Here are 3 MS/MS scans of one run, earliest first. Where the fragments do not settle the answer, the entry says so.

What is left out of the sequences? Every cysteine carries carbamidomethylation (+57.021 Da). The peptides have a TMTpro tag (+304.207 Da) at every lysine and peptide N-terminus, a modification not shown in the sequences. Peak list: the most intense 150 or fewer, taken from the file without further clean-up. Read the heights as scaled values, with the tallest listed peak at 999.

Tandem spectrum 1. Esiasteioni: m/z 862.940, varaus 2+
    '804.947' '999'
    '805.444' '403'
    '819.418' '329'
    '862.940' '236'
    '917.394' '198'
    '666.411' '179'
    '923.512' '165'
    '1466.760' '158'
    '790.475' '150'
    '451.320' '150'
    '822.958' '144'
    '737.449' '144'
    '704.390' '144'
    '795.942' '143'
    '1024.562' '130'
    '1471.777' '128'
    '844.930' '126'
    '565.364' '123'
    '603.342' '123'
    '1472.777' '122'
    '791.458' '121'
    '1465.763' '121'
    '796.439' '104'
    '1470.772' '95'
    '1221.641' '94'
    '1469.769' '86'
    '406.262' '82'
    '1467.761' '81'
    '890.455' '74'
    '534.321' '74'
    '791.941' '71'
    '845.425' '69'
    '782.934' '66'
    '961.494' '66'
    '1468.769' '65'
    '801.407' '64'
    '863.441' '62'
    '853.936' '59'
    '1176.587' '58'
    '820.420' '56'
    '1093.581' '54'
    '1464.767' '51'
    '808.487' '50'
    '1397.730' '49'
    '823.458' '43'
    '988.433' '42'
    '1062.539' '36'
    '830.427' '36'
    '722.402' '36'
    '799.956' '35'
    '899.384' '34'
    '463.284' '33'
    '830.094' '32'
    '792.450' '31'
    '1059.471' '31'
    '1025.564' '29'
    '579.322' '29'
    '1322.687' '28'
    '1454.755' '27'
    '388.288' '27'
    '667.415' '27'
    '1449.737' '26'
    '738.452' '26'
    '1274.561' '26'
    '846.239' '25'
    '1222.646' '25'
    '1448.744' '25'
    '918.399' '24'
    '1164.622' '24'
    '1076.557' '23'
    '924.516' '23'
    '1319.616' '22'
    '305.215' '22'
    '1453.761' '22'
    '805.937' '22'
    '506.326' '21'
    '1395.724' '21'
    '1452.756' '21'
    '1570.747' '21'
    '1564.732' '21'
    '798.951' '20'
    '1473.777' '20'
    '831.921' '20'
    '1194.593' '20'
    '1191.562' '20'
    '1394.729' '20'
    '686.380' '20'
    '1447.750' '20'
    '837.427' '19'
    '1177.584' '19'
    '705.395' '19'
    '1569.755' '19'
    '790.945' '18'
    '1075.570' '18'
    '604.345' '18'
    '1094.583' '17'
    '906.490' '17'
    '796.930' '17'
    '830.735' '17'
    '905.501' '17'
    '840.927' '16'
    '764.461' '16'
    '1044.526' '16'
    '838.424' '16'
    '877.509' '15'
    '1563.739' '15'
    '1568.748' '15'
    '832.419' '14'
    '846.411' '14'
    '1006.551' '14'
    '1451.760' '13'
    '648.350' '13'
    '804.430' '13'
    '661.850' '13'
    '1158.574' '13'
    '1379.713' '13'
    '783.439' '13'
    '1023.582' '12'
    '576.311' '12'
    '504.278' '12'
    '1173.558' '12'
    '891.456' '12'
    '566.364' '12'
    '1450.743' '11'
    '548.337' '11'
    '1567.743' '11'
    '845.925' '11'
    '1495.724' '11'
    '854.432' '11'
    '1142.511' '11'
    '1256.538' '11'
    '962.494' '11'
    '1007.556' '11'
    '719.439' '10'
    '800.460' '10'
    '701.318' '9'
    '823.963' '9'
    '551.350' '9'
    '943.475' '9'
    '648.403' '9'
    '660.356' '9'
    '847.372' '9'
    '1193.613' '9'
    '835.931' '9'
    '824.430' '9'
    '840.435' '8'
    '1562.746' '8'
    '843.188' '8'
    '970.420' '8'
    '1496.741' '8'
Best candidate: TGAS(+79.97)TN(+0.98)AATNK (good)
PTMs: phosphorylation on S4 and deamidation on N6 | Elemental formula: C56[13C]14H120N15[15N]4O28P | Calculated monoisotopic mass: 1723.8639 Da | Backbone bonds with an ion: 10 of 10 | From protein: Knob-associated histidine-rich protein (PF3D7_0202000, Q9TY99)
Ion assignments:
ion	m/z
intact tag	305.215
b_1+	406.262
y_1+	451.320
b_2+	463.284
a_3+	506.326
b_3+	534.321
y_2-NH3+	548.337
y_2+	565.364
y_2+ isotope	566.364
b_4-H3PO4+	603.342
b_4-H3PO4+ isotope	604.345
y_3-H2O+	648.403
y_3+	666.411
y_3+ isotope	667.415
b_4+	701.318
b_5-H3PO4+	704.390
b_5-H3PO4+ isotope	705.395
y_4-H2O+	719.439
y_4+	737.449
y_4+ isotope	738.452
y_5-H2O+	790.475
y_5-NH3+	791.458
y_5+	808.487
b_6-H3PO4+	819.418
b_6-H3PO4+ isotope	820.420
precursor-H2O++	853.936
precursor-H2O++ isotope	854.432
precursor++	862.940
precursor++ isotope	863.441
b_7-H3PO4+	890.455
b_7-H3PO4+ isotope	891.456
b_6-H2O+	899.384
y_6-H2O+	905.501
y_6-NH3+	906.490
b_6+	917.394
b_6+ isotope	918.399
y_6+	923.512
y_6+ isotope	924.516
b_8-H3PO4+	961.494
b_8-H3PO4+ isotope	962.494
b_7-H2O+	970.420
b_7+	988.433
y_7-H2O+	1006.551
y_7-H2O+ isotope	1007.556
y_7+	1024.562
y_7+ isotope	1025.564
b_8+	1059.471
b_9-H3PO4+	1062.539
y_8-H3PO4+	1093.581
y_8-H3PO4+ isotope	1094.583
b_9-H2O+	1142.511
y_9-H3PO4+	1164.622
y_8-H2O+	1173.558
b_10-H3PO4+	1176.587
b_10-H3PO4+ isotope	1177.584
y_8+	1191.562
y_10-H3PO4+	1221.641
y_10-H3PO4+ isotope	1222.646
b_10-H2O+	1256.538
b_10+	1274.561
y_10+	1319.616

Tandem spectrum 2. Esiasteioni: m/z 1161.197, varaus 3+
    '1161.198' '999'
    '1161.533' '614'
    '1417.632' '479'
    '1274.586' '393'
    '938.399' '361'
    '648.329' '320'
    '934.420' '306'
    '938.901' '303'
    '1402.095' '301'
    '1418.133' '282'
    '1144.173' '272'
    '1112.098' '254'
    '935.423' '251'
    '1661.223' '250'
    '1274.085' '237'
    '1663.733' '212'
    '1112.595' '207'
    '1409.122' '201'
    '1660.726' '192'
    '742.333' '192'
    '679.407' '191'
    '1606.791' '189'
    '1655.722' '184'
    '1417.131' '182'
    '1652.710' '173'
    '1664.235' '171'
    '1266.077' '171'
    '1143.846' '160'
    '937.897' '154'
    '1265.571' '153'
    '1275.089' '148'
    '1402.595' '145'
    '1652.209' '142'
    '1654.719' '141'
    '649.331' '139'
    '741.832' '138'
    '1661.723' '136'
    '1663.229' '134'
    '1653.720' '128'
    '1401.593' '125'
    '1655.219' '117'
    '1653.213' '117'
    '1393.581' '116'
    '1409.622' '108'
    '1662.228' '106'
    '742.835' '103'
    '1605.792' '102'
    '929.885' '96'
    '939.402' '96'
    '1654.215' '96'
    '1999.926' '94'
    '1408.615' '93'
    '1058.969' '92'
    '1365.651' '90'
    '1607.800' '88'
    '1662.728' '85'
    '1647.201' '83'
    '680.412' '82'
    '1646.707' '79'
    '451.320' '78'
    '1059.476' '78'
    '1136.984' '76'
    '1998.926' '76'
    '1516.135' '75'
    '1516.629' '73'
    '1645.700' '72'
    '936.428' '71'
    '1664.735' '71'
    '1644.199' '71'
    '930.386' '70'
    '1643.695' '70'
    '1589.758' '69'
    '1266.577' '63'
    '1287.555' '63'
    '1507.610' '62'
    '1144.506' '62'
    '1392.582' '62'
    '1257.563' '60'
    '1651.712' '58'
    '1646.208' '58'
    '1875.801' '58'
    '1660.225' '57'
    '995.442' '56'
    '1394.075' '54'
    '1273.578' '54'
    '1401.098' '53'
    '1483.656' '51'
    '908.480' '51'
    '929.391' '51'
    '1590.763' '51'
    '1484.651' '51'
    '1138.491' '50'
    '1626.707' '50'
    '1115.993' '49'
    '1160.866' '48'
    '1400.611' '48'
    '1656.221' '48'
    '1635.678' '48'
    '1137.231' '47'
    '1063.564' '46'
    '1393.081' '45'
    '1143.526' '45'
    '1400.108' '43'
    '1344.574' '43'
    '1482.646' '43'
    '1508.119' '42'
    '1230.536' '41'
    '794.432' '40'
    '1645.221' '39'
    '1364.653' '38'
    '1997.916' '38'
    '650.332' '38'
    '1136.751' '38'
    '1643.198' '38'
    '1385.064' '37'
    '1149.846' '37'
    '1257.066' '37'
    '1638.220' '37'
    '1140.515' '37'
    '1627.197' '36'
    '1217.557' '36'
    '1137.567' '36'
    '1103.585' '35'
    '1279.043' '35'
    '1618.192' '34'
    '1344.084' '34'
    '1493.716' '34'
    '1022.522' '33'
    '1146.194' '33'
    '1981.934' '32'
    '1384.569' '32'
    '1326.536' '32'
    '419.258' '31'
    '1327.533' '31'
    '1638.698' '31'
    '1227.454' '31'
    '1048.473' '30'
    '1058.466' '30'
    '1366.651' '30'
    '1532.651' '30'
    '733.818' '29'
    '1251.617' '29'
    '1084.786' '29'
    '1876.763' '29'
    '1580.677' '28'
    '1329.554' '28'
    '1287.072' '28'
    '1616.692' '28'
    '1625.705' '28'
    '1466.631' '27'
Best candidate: NNDGNDNRYDYN(+0.98)DLQNNNNNDNNK as its M+1 isotope (fair); alternatively NNDGNDNRYDYNDLQN(+0.98)NNNNDNNK as its M+1 isotope (speculative)
Ion assignments for the leading candidate:
ion	m/z
b_1+	419.258
y_1+	451.320
b_3+	648.329
b_3+ isotope	649.331
b_3+ 2nd isotope	650.332
y_3+	679.407
y_3+ isotope	680.412
b_10++	741.832
b_10++ isotope	742.333
b_10++ 2nd isotope	742.835
y_4+	794.432
y_5+	908.480
b_13-H2O++	929.391
b_13-NH3++	929.885
b_13-NH3++ isotope	930.386
b_6+	934.420
b_6+ isotope	935.423
b_6+ 2nd isotope	936.428
b_13++	938.399
b_13++ isotope	938.901
b_13++ 2nd isotope	939.402
y_6+	1022.522
b_7+	1048.473
b_15++	1058.969
b_15++ isotope	1059.476
b_16++	1115.993
precursor+++	1160.866
precursor+++ isotope	1161.198
precursor+++ 2nd isotope	1161.533
y_18-NH3++	1265.571
y_18-NH3++ isotope	1266.077
y_18-NH3++ 2nd isotope	1266.577
y_18++	1274.085
y_18++ isotope	1274.586
y_18++ 2nd isotope	1275.089
b_19++	1287.072
b_20++	1344.084
b_20++ isotope	1344.574
y_9+	1364.653
y_9+ isotope	1365.651
y_9+ 2nd isotope	1366.651
b_21-H2O++	1392.582
b_21-H2O++ isotope	1393.081
b_21-H2O++ 2nd isotope	1393.581
b_21-H2O++ 3rd isotope	1394.075
b_21++	1401.593
b_21++ isotope	1402.095
b_21++ 2nd isotope	1402.595
y_21-NH3++	1408.615
y_21-NH3++ isotope	1409.122
y_21-NH3++ 2nd isotope	1409.622
y_21++	1417.131
y_21++ isotope	1417.632
y_21++ 2nd isotope	1418.133
b_10+	1482.646
b_10+ isotope	1483.656
b_10+ 2nd isotope	1484.651
y_11+	1605.792
y_11+ isotope	1606.791
y_11+ 2nd isotope	1607.800
b_11+	1645.700
b_11+ isotope	1646.707
b_13+	1875.801
y_14+	1998.926
y_14+ isotope	1999.926

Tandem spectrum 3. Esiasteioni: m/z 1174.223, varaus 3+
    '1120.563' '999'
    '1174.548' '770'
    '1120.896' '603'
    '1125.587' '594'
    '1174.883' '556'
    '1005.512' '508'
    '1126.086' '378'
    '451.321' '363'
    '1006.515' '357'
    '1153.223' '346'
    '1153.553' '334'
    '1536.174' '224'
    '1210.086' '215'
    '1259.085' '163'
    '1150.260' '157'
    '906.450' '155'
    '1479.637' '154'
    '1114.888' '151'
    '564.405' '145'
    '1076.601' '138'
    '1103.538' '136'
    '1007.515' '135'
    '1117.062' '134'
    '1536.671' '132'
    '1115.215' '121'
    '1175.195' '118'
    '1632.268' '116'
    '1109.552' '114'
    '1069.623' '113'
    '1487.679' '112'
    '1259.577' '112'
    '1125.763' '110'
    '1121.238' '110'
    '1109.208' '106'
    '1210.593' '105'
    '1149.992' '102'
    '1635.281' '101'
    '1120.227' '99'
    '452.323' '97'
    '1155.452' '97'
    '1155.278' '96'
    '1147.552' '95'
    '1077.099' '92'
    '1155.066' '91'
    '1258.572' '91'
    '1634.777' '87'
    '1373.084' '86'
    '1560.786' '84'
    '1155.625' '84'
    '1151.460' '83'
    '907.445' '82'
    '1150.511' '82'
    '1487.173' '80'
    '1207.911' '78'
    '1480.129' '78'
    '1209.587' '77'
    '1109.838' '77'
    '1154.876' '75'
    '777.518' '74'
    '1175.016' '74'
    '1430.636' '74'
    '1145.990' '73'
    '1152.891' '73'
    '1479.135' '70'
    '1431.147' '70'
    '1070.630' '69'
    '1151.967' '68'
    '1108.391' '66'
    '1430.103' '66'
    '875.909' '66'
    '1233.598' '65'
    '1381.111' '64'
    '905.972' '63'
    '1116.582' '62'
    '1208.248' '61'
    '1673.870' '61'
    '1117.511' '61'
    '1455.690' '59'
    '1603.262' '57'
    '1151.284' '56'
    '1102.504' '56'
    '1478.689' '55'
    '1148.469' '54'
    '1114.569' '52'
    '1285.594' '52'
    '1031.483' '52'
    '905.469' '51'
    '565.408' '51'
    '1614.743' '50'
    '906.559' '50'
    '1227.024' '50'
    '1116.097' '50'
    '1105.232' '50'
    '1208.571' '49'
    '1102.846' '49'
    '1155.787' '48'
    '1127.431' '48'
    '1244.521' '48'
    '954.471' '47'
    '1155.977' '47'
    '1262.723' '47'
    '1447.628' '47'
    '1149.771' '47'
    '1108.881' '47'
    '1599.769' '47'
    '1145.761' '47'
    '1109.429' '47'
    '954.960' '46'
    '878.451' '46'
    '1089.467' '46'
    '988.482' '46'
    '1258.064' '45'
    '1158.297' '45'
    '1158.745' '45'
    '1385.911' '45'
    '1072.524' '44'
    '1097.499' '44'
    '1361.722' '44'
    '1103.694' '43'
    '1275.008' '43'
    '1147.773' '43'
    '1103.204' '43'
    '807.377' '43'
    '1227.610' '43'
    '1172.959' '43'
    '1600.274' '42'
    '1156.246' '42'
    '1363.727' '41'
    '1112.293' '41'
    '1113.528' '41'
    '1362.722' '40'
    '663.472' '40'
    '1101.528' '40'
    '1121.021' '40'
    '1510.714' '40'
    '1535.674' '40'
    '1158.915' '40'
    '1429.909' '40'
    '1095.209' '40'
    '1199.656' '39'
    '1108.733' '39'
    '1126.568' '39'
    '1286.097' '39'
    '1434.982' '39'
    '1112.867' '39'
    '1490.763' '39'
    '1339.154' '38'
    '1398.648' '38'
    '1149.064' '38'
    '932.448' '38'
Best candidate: NNCNVVPM(+15.99)EYAHLS(+79.97)EYEYENVIK as its M+1 isotope (good)
PTMs: oxidation on M8 and phosphorylation on S14 | Elemental formula: C139[13C]14H234N33[15N]4O51PS2 | Calculated monoisotopic mass: 3518.6385 Da | Backbone bonds with an ion: 12 of 22
Ion assignments:
ion	m/z
y_1+	451.321
y_1+ isotope	452.323
y_2+	564.405
y_2+ isotope	565.408
y_3+	663.472
y_4+	777.518
b_4+	807.377
a_5+	878.451
y_12-H3PO4++	905.469
y_12-H3PO4++ isotope	905.972
b_5+	906.450
y_5+	906.559
b_5+ isotope	907.445
y_12++	954.471
b_6-NH3+	988.482
b_6+	1005.512
b_6+ isotope	1006.515
b_6+ 2nd isotope	1007.515
y_6+	1069.623
y_6+ isotope	1070.630
y_17++	1258.064
b_18-H3PO4++	1258.572
b_18-H3PO4++ isotope	1259.085
b_18-H3PO4++ 2nd isotope	1259.577
y_8+	1361.722
y_8+ isotope	1362.722
y_8+ 2nd isotope	1363.727
y_9+	1490.763

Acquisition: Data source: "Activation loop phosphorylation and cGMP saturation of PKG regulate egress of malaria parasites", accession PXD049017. Species of origin: Plasmodium falciparum 3D7. Recorded for this sample: strain: 3D7; material: schizonts; treatment: compound 2 for 2 h then washout for 15 min; extract: phosphopeptides (SMOAC TiO2 and Fe-NTA), high pH reversed-phase fraction; tmt mix: PKG-GFP control, pkg T695A and pkg T695E lines (rapamycin treated), 3 biological x 2 technical replicates; fraction: 4. Peptides were generated by digestion with trypsin. The spectra come from Orbitrap Eclipse, and fragmentation was by CID.